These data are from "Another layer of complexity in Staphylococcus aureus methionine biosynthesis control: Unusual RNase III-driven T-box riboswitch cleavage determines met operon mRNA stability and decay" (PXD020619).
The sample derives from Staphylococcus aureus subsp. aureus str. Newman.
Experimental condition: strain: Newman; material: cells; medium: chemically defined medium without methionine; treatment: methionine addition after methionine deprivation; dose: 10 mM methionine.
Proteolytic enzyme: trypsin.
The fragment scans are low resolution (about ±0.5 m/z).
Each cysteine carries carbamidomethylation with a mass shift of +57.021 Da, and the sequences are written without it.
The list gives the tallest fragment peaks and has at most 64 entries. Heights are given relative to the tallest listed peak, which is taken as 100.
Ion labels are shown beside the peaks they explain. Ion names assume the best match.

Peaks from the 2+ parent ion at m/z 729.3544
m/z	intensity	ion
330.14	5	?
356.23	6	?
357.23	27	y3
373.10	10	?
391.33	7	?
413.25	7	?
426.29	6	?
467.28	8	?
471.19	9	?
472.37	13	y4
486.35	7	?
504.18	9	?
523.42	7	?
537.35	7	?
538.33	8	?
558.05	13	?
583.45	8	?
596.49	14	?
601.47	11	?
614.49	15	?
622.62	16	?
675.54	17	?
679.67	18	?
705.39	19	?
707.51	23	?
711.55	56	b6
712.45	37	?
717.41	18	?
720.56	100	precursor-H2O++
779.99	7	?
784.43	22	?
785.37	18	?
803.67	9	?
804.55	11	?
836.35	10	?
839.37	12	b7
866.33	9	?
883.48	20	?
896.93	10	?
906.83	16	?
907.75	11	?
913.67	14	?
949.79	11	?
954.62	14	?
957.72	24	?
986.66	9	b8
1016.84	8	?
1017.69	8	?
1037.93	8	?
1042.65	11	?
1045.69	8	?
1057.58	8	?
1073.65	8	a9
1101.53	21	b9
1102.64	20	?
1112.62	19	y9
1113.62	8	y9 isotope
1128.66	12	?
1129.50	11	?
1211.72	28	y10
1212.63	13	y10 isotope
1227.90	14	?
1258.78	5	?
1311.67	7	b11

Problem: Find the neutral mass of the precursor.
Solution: (m/z − 1.00728) × 2 = 1456.694 Da.

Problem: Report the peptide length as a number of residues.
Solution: 12 residues.

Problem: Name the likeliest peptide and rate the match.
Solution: VM(ox)VSDYQFDPLK (0.98)